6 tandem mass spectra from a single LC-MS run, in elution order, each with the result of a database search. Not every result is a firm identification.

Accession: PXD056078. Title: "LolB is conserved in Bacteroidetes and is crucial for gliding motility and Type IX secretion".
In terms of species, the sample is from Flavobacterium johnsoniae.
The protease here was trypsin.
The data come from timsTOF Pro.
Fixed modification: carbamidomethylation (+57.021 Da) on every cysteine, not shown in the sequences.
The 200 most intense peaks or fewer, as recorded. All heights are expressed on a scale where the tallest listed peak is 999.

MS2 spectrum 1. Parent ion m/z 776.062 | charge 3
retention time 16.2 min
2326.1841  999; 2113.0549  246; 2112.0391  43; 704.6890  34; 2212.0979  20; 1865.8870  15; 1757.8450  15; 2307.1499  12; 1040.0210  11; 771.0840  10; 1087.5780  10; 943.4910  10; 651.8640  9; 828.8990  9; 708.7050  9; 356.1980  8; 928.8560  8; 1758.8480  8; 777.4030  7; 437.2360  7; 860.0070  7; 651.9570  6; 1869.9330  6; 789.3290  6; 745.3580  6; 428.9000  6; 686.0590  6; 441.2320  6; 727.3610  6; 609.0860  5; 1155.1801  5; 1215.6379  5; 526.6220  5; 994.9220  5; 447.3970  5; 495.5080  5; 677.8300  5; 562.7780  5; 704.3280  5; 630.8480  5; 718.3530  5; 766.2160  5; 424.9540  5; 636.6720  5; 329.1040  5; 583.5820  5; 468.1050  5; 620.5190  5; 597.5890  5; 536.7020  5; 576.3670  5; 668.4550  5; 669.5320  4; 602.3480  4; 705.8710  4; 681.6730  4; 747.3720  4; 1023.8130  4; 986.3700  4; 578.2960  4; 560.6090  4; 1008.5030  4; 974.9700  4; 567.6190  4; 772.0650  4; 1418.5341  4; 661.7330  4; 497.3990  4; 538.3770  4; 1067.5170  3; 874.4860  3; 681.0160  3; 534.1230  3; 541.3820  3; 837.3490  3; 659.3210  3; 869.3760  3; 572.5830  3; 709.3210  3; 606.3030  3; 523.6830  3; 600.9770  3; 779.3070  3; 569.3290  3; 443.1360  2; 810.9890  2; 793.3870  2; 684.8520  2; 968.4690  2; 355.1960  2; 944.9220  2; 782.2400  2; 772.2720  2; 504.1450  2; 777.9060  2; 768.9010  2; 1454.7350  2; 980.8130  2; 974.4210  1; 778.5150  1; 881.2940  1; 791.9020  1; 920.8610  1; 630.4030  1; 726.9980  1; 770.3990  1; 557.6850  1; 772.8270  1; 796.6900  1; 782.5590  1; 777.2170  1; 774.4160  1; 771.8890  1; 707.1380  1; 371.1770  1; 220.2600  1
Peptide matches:
  ITPEKTDSPAAENVKPAAEETK (prob. 60%)
Marked peaks:
| m/z | ion |
|---|---|
| 2326.1841 | precursor |
| 2112.0391 | y20 |
| 704.6890 | y20(3+) |
| 1757.8450 | y17 |
| 1040.0210 | b20(2+) |
| 943.4910 | y18(2+) |
| 828.8990 | y16(2+) |
| 1758.8480 | y17 iso1 |
| 437.2360 | y8(2+) |
| 745.3580 | y7 |
| 441.2320 | b4 |
| 727.3610 | b14(2+) |
| 1215.6379 | y11 |
| 677.8300 | b13(2+) |
| 718.3530 | b14-H2O(2+) |
| 569.3290 | b5 |
| 1454.7350 | y14 |
| 770.3990 | precursor-NH3(3+) |

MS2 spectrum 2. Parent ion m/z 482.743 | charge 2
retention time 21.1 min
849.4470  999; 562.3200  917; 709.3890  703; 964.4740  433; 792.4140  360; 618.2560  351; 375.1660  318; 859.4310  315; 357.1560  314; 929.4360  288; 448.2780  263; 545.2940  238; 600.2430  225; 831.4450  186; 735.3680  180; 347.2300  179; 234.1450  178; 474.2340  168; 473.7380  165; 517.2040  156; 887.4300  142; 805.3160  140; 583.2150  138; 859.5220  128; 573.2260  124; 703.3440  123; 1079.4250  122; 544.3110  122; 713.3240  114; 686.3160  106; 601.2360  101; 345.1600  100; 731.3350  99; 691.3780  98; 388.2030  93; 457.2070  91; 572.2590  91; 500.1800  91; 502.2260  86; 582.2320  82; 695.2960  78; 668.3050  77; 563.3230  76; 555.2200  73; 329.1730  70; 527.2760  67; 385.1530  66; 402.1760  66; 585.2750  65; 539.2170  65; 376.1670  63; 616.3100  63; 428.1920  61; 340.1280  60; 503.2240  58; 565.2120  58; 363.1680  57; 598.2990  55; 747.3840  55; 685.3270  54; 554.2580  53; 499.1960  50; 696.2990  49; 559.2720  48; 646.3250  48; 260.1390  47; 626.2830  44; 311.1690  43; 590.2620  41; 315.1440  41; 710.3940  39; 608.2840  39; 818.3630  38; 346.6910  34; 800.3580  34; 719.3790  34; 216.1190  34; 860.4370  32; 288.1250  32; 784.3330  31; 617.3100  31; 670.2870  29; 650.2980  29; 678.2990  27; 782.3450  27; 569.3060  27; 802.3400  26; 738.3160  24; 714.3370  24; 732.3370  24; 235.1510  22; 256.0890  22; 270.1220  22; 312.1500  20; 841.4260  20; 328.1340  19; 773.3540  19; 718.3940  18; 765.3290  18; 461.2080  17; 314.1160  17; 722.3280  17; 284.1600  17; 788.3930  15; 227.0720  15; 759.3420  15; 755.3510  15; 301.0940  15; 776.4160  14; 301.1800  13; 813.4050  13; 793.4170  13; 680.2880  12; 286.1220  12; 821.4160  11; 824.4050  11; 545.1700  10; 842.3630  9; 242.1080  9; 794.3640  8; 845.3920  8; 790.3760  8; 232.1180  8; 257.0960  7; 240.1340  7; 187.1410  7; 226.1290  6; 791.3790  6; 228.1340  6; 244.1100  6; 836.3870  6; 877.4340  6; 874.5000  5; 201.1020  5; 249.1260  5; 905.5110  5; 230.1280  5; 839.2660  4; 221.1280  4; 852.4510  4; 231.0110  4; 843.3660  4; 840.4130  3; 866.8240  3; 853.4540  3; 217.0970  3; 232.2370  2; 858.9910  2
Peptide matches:
  DGT[-18.0106]FNTLSK (prob. 85%)
Marked peaks:
| m/z | ion |
|---|---|
| 849.4470 | y8 |
| 562.3200 | y5 |
| 709.3890 | y6 |
| 964.4740 | precursor |
| 792.4140 | y7 |
| 618.2560 | b6 |
| 448.2780 | y4 |
| 545.2940 | y5-NH3 |
| 600.2430 | b6-H2O |
| 831.4450 | y8-H2O |
| 347.2300 | y3 |
| 234.1450 | y2 |
| 474.2340 | precursor-NH3(2+) |
| 473.7380 | precursor-H2O(2+) |
| 517.2040 | b5 |
| 703.3440 | a7 |
| 544.3110 | y5-H2O |
| 713.3240 | b7-H2O |
| 731.3350 | b7 |
| 691.3780 | y6-H2O |
| 388.2030 | y7-NH3(2+) |
| 500.1800 | b5-NH3 |
| 563.3230 | y5 iso1 |
| 385.1530 | b4-H2O |
| 402.1760 | int. GT[-18.0106]FN |
| 363.1680 | int. FNT |
| 499.1960 | b5-H2O |
| 710.3940 | y6 iso1 |
| 818.3630 | b8 |
| 800.3580 | b8-H2O |
| 732.3370 | b7 iso1 |
| 235.1510 | y2 iso1 |
| 256.0890 | b3 |
| 793.4170 | y7 iso1 |
| 790.3760 | a8 |
| 791.3790 | a8 iso1 |

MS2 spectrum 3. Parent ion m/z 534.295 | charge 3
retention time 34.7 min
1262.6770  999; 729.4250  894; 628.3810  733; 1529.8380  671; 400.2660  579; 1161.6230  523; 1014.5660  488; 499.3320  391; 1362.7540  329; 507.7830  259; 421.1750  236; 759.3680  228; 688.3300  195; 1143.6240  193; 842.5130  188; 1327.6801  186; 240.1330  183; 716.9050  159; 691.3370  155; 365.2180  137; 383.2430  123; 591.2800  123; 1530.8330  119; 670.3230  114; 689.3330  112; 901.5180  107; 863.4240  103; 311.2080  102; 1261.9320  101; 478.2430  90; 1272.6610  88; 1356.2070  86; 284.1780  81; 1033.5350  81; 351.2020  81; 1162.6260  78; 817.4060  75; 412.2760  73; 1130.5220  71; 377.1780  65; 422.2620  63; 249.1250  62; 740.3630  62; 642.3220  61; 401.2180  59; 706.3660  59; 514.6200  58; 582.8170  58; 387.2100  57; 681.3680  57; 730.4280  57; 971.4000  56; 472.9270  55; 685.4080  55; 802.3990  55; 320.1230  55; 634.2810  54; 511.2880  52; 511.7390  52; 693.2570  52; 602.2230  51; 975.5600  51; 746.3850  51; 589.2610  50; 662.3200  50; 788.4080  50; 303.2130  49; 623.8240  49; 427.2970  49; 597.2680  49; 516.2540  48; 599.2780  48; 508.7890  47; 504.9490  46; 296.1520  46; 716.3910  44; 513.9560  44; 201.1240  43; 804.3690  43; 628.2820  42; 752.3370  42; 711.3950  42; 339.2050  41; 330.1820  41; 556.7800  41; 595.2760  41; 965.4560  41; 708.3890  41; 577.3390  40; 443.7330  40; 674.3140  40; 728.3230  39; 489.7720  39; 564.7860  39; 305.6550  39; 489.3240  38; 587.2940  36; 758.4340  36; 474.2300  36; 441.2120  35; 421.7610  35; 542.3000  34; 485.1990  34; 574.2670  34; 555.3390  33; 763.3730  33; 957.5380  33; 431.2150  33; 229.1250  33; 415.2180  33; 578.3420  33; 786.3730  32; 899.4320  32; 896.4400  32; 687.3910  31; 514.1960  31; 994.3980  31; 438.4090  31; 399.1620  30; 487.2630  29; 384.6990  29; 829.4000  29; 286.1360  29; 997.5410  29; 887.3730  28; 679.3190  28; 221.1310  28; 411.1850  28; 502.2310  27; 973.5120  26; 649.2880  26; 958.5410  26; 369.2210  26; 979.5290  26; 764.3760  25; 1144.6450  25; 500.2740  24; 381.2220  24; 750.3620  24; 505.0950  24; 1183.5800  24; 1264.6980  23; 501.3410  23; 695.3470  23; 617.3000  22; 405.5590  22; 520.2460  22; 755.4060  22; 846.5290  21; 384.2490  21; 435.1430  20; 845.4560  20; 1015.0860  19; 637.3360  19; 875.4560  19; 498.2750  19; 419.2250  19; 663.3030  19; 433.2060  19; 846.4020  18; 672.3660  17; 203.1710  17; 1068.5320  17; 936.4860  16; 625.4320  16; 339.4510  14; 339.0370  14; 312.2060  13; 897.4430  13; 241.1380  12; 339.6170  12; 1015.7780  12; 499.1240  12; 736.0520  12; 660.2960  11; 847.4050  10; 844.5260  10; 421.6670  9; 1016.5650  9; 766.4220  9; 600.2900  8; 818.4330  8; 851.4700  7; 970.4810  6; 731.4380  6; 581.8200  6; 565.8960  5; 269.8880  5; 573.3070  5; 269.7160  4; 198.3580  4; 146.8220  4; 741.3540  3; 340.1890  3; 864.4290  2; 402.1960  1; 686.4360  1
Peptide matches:
  APAVTFGDITEVPKR (prob. 99%)
Marked peaks:
| m/z | ion |
|---|---|
| 1262.6770 | y11 |
| 729.4250 | y6 |
| 628.3810 | y5 |
| 1529.8380 | y14 |
| 400.2660 | y3 |
| 1161.6230 | y10 |
| 1014.5660 | y9 |
| 499.3320 | y4 |
| 507.7830 | y9(2+) |
| 421.1750 | int. TFGD |
| 759.3680 | b8 |
| 1143.6240 | y10-H2O |
| 842.5130 | y7 |
| 240.1330 | b3 |
| 716.9050 | y13(2+) |
| 365.2180 | y6(2+) |
| 383.2430 | y3-NH3 |
| 1530.8330 | y14 iso1 |
| 311.2080 | a4 |
| 1162.6260 | y10 iso1 |
| 249.1250 | int. TF |
| 681.3680 | y12(2+) |
| 730.4280 | y6 iso1 |
| 320.1230 | int. FGD |
| 303.2130 | y2 |
| 201.1240 | int. VT |
| 339.2050 | b4 |
| 708.3890 | y13-NH3(2+) |
| 421.7610 | y7(2+) |
| 957.5380 | y8 |
| 997.5410 | y9-NH3 |
| 221.1310 | int. TF-CO |
| 973.5120 | b10 |
| 958.5410 | y8 iso1 |
| 1183.5800 | b12-H2O |
| 384.2490 | y3-NH3 iso1 |
| 433.2060 | int. FGDI |
| 672.3660 | y12-H2O(2+) |
| 241.1380 | b3 iso1 |
| 731.4380 | y6 iso2 |
| 573.3070 | int. PAVTFG |
| 741.3540 | b8-H2O |

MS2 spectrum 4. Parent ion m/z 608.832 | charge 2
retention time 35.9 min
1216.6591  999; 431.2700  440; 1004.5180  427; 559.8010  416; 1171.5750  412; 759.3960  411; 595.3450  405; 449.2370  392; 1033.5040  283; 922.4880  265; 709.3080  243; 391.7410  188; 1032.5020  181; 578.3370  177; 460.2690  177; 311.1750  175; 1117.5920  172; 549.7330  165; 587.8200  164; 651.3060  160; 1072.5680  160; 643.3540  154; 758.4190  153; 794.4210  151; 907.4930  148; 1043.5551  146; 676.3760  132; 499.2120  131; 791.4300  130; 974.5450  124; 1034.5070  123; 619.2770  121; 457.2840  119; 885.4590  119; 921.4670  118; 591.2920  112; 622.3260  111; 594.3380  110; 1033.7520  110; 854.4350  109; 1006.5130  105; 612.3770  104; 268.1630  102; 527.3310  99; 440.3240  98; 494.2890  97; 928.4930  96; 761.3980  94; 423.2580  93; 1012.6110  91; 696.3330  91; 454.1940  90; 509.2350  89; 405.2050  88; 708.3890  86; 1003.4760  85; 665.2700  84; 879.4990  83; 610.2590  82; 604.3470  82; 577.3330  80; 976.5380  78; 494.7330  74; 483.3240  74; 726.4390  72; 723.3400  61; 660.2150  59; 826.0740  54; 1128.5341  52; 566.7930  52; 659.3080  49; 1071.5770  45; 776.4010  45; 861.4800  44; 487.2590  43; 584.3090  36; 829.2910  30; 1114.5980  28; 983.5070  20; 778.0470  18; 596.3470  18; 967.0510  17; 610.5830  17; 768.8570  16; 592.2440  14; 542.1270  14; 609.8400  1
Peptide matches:
  VIT[-18.0106]YYTALYK (prob. 90%)
Marked peaks:
| m/z | ion |
|---|---|
| 1216.6591 | precursor |
| 1004.5180 | y8 |
| 595.3450 | y5 |
| 1117.5920 | y9 |
| 758.4190 | y6 |
| 794.4210 | b7 |
| 907.4930 | b8 |
| 921.4670 | y7 |
| 622.3260 | b5 |
| 494.2890 | y4 |
| 423.2580 | y3 |
| 879.4990 | a8 |
| 577.3330 | y5-H2O |
| 776.4010 | b7-H2O |
| 596.3470 | y5 iso1 |

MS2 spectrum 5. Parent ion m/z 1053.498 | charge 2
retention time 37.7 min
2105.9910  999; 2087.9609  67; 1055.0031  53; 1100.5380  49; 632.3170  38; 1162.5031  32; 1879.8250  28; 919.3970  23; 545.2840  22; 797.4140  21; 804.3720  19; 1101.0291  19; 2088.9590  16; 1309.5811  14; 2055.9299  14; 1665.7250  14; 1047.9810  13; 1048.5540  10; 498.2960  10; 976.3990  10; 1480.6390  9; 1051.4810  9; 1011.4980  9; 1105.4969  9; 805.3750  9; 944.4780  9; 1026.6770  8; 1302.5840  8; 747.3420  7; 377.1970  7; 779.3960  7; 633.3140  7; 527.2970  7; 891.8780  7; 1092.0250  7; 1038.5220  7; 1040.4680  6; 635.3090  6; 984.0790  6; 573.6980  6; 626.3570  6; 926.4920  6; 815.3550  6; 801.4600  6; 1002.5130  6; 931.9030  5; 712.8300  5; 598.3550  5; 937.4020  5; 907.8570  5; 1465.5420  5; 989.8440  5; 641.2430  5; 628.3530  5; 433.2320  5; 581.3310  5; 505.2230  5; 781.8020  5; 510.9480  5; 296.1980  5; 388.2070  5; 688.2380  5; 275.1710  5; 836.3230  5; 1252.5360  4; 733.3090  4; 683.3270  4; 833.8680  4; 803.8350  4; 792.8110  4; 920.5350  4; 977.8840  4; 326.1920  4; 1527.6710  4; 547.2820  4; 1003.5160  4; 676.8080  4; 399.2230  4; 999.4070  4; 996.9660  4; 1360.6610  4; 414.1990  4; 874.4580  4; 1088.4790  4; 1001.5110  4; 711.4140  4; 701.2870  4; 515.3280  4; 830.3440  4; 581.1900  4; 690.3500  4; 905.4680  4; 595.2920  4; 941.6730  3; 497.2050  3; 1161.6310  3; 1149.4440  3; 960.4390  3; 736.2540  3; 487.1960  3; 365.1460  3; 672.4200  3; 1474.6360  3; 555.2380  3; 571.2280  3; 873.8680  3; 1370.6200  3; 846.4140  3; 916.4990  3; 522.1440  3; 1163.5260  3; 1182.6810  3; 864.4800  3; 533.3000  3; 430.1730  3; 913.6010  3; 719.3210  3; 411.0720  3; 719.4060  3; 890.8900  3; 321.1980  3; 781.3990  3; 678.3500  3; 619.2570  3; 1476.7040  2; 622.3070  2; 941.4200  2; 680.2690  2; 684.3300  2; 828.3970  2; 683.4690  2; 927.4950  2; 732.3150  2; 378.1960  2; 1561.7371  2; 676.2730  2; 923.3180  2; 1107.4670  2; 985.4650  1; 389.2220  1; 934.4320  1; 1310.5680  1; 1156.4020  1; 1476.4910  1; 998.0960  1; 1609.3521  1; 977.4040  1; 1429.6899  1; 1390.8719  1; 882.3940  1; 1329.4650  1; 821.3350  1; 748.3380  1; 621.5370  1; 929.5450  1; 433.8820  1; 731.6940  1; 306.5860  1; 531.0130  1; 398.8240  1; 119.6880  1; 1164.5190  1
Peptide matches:
  LLVDGQGNFGSVDGDSPAAMR (prob. 90%)
Marked peaks:
| m/z | ion |
|---|---|
| 2105.9910 | precursor |
| 632.3170 | y6 |
| 1162.5031 | y12 |
| 1879.8250 | y19 |
| 919.3970 | y9 |
| 545.2840 | y5 |
| 797.4140 | b8 |
| 804.3720 | y8 |
| 1309.5811 | y13 |
| 1665.7250 | y17 |
| 498.2960 | b5 |
| 1480.6390 | y15 |
| 1105.4969 | y11 |
| 805.3750 | y8 iso1 |
| 944.4780 | b9 |
| 747.3420 | y7 |
| 377.1970 | y3 |
| 779.3960 | b8-H2O |
| 626.3570 | b6 |
| 931.9030 | y19-NH3(2+) |
| 598.3550 | a6 |
| 996.9660 | y20(2+) |
| 1088.4790 | y11-NH3 |
| 1001.5110 | b10 |
| 890.8900 | y18(2+) |
| 732.3150 | y15-NH3(2+) |

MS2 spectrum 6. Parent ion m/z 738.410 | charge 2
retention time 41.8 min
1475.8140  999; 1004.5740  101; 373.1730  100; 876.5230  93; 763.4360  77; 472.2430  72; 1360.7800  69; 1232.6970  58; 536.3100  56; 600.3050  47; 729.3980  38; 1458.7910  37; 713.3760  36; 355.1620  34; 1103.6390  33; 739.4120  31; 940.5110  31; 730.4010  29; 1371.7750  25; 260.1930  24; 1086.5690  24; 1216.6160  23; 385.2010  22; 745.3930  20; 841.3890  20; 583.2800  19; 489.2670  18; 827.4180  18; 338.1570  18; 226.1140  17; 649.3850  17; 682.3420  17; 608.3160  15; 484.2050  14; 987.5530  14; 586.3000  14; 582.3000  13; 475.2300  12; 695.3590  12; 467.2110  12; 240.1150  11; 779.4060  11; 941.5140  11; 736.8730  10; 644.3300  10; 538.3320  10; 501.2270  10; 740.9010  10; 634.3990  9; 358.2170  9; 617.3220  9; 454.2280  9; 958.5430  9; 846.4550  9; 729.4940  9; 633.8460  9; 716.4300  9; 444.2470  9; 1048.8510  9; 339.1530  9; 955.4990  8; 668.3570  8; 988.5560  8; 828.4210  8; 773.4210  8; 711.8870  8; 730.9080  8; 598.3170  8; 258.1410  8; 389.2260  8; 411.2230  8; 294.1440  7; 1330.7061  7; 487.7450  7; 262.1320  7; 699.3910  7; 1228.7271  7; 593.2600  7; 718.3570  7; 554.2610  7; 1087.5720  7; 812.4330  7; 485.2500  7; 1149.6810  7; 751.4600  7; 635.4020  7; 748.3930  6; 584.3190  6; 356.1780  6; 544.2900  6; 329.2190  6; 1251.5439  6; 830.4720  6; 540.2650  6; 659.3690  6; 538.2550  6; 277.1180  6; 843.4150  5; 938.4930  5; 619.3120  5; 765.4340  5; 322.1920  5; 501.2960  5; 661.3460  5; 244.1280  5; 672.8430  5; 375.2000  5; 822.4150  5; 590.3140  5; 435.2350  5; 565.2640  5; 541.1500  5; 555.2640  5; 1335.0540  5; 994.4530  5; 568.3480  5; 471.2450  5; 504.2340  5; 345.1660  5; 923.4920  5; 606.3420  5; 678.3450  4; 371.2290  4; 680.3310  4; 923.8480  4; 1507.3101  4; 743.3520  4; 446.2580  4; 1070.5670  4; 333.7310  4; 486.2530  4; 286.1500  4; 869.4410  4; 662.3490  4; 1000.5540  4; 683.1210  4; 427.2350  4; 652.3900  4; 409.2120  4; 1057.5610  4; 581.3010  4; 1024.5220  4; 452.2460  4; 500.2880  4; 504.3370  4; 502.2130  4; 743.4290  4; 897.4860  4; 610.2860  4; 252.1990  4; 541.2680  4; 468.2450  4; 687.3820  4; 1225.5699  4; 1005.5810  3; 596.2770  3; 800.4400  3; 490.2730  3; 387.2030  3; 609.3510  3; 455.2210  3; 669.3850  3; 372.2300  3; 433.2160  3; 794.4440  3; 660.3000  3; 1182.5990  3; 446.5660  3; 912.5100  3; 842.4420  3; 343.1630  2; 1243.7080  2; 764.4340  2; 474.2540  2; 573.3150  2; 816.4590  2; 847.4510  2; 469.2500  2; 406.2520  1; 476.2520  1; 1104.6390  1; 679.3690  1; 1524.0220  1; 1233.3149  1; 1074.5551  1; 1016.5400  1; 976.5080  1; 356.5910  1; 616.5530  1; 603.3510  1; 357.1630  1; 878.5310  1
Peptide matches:
  DKEVQINIFEIK (prob. 99%)
Marked peaks:
| m/z | ion |
|---|---|
| 1475.8140 | precursor |
| 1004.5740 | y8 |
| 373.1730 | b3 |
| 876.5230 | y7 |
| 763.4360 | y6 |
| 472.2430 | b4 |
| 1360.7800 | y11 |
| 1232.6970 | y10 |
| 536.3100 | y4 |
| 600.3050 | b5 |
| 729.3980 | precursor-H2O(2+) |
| 713.3760 | b6 |
| 355.1620 | b3-H2O |
| 1103.6390 | y9 |
| 940.5110 | b8 |
| 260.1930 | y2 |
| 1216.6160 | b10 |
| 583.2800 | b5-NH3 |
| 827.4180 | b7 |
| 226.1140 | b2-H2O |
| 649.3850 | y5 |
| 987.5530 | y8-NH3 |
| 695.3590 | b6-H2O |
| 941.5140 | b8 iso1 |
| 454.2280 | b4-H2O |
| 444.2470 | a4 |
| 988.5560 | y8-NH3 iso1 |
| 828.4210 | b7 iso1 |
| 544.2900 | b9(2+) |
| 277.1180 | int. FE |
| 244.1280 | b2 |
| 375.2000 | int. NIF |
| 923.4920 | b8-NH3 |
| 371.2290 | y3-H2O |
| 1070.5670 | b9-NH3 |
| 1005.5810 | y8 iso1 |
| 455.2210 | b4-NH3 |
| 912.5100 | a8 |
| 764.4340 | y6 iso1 |
| 1104.6390 | y9 iso1 |